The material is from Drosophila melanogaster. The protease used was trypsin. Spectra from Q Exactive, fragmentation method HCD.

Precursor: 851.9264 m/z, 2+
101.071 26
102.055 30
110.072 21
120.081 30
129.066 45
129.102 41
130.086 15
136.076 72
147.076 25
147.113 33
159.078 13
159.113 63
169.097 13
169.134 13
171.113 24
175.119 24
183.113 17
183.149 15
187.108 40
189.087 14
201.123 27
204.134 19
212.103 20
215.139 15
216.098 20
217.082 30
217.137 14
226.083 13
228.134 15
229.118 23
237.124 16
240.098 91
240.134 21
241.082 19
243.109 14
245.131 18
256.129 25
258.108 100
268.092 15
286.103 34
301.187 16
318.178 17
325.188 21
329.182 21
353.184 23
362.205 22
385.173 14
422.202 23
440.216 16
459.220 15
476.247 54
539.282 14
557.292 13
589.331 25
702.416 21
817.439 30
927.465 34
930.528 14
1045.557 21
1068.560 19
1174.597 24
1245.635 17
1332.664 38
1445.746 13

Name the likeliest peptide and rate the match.
EQISAEDIDLINSQK
Confidence in the match: confident, 99%
Alternatives: none close

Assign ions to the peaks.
[(101.071, "imm Q"), (102.055, "a1"), (129.102, "y1-18"), (130.086, "y1-17"), (147.113, "y1"), (240.098, "b2-18"), (241.082, "b2-17"), (258.108, "b2"), (329.182, "internal-QIS"), (353.184, "b3-18"), (362.205, "y3"), (440.216, "b4-18"), (459.220, "y4-17"), (476.247, "y4"), (589.331, "y5"), (702.416, "y6"), (817.439, "y7"), (930.528, "y8"), (1045.557, "y9"), (1174.597, "y10"), (1245.635, "y11"), (1332.664, "y12"), (1445.746, "y13")]